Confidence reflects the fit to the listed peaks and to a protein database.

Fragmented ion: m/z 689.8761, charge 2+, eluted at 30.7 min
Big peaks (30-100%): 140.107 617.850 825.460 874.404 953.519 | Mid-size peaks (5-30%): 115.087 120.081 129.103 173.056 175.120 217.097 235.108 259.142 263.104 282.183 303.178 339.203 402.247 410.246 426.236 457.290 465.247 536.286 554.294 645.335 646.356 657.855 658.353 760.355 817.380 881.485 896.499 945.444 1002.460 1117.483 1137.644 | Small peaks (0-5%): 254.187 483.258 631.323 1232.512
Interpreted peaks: 175.120 y1, 254.187 internal PK[Propionyl]-CO, 282.183 internal PK[Propionyl], 339.203 internal GPK[Propionyl], 426.236 b4, 457.290 y4, 465.247 b5-H2O, 483.258 b5, 536.286 b6-H2O, 554.294 b6, 617.850 y12++, 646.356 y13++, 825.460 y8, 896.499 y9, 953.519 y10, 1137.644 y11
Peptide call: SGPK[Propionyl]GAPAAEPGKR
Reliability: good, 90%
Modified residues: propionylation on K4
Precursor error: +0.9 ppm
Intensity explained: 55%
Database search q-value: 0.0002
Source protein: Inhibitor of nuclear factor kappa-B kinase-interacting protein (IKBIP, Q70UQ0)
Location: 10-23
Taxon: Homo sapiens
Stretches of unproven order: P7-E10, P11-K13

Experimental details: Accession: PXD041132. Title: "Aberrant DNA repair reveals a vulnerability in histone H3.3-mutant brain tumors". Sample: Homo sapiens. Recorded for this sample: strain: U2OS; material: cells (histone gel bands from total extract). Digestion of the proteins employed trypsin. Acquisition details: instrument Q Exactive HF, fragmentation HCD.